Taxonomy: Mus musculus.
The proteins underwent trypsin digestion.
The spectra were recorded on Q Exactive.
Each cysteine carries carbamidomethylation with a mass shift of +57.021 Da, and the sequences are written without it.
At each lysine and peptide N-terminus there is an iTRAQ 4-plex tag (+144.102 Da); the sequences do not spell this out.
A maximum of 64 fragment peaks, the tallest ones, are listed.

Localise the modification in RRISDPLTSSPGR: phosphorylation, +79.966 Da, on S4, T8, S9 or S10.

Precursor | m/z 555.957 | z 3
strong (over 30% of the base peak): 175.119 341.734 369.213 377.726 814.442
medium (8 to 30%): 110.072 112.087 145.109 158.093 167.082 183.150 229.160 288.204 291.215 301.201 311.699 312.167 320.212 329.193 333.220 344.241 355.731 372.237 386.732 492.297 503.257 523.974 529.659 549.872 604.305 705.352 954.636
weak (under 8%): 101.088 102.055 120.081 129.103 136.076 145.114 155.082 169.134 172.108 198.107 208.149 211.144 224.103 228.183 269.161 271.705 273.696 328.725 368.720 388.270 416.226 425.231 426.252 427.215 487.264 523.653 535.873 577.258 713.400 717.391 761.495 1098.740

Site = S4; peptide = RRIS[Phospho]DPLTSSPGR. y6 at 604.305, y7 at 717.391 and y8 at 814.442 will fit S4 but will not fit T8. A fit to y5 at 503.257, y6 at 604.305 and y8 at 814.442 is obtained with S4 and not with S9. The signal assigned to y5 at 503.257, y6 at 604.305 and y8 at 814.442 is compatible with S4 and not with S10.

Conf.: firm
Interpreted peaks: b5-H3PO4 2+ 377.726, y8 814.442, y1 175.119, y6 604.305, b4-H3PO4 2+ 320.212, y3-NH3 312.167, whole tag 145.109, y5 503.257, imm(R-NH3) 112.087, y3 329.193, b2 2+ 229.160, y1-NH3 158.093, internal DPLT 427.215, y7 717.391, y4 416.226, b6-H3PO4 2+ 426.252